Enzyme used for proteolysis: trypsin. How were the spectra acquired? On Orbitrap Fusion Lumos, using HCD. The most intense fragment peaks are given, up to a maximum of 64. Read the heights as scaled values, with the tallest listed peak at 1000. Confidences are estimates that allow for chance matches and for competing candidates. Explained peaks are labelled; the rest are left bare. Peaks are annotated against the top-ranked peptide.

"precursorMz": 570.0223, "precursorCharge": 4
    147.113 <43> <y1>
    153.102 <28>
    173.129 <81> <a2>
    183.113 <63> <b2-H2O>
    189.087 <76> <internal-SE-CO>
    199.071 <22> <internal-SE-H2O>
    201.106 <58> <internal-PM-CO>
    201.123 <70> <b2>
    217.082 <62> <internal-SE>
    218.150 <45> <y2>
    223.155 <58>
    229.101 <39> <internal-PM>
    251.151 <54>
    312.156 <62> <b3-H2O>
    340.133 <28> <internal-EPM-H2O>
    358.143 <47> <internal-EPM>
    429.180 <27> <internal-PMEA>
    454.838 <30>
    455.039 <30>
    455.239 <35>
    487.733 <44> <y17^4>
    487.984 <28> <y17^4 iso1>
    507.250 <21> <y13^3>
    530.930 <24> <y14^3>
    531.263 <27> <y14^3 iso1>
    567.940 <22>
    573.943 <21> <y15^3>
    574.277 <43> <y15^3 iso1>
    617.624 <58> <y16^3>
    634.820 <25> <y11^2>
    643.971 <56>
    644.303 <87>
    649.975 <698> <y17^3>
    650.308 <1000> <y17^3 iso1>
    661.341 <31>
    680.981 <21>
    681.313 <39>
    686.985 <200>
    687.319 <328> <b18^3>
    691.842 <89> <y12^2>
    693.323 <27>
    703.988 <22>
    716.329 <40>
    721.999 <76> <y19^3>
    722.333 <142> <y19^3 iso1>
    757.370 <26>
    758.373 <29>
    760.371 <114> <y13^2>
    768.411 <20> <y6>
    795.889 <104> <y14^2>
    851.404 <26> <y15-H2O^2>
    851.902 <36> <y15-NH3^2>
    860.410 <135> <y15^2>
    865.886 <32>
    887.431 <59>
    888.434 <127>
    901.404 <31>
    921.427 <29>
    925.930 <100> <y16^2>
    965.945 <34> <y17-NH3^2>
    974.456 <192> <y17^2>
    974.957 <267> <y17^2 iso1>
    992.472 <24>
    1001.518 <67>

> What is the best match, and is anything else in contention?
1. ISEPMEAHNEGSNLERHQAK | very high